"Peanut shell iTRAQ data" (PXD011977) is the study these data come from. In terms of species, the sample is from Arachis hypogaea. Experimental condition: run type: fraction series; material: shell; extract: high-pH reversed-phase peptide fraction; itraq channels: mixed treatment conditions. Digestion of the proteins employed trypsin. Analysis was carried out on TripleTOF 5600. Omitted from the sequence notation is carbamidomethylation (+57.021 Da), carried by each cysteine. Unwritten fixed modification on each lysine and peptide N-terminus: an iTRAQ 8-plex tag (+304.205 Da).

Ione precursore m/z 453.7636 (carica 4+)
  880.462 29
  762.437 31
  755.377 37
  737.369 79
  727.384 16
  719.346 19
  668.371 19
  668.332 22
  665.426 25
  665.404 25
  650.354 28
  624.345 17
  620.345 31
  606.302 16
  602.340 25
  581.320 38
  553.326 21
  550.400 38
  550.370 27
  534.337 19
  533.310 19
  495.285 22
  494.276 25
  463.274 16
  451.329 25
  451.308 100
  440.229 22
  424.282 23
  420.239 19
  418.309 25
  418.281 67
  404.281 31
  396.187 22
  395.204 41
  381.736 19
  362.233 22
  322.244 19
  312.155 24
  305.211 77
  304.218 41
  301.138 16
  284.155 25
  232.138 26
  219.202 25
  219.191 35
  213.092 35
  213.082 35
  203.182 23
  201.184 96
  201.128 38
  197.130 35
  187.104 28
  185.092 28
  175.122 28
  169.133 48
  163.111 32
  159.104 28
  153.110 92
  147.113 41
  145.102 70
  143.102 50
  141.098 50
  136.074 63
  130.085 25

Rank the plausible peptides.
1) FESSVPVPDVK: very high

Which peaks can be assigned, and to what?
451.308: y1
737.369: b4-18
305.211: tag ion
550.400: y2
581.320: b2
755.377: b4
762.437: y4
650.354: b3-18
284.155: internal SVP
665.404: y3
312.155: internal VPD
424.282: a1
553.326: a2
381.736: y4^2
668.371: b3
727.384: a4

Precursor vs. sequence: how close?
The error is -2.1 ppm relative to the theoretical m/z of 453.7645.

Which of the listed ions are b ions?
b2, b3 and b4.

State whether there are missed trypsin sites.
No site was missed.